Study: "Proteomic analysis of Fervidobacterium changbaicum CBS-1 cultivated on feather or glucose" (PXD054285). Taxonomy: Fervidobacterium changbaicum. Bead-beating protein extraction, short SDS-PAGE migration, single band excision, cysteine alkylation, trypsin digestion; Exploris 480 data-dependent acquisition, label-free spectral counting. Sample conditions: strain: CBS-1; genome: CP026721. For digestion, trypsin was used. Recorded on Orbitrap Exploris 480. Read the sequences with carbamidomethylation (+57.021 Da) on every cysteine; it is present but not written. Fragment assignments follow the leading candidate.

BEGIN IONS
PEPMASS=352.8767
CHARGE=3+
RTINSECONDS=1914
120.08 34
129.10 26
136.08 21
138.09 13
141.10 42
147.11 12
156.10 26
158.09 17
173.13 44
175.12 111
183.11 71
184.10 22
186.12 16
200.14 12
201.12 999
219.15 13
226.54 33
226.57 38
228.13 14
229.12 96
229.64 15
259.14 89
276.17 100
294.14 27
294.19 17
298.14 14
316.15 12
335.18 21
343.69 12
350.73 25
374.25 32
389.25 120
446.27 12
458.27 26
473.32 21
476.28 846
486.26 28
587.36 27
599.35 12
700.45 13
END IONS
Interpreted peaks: {"175.12": "y1 +R", "374.25": "y3 +AK", "473.32": "y4 +V", "587.36": "y5 +N", "294.19": "y5^2+", "700.45": "y6 +L", "350.73": "y6^2+", "158.09": "y1-NH3"}
Likeliest peptide: ENILNVAKR, probability 90%
Chemical formula: C45H81N15O14; Calculated mass: 1055.6087 Da; Precursor mass error: -0.4 ppm; Matched intensity: 8%; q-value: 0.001; From protein: TldD/PmbA family protein (CBS1_07075, A0ABX5QSL0); Residues: 76-84; Protein's organism: Fervidobacterium changbaicum; Order not shown by the fragments: E1-I3, A7-K8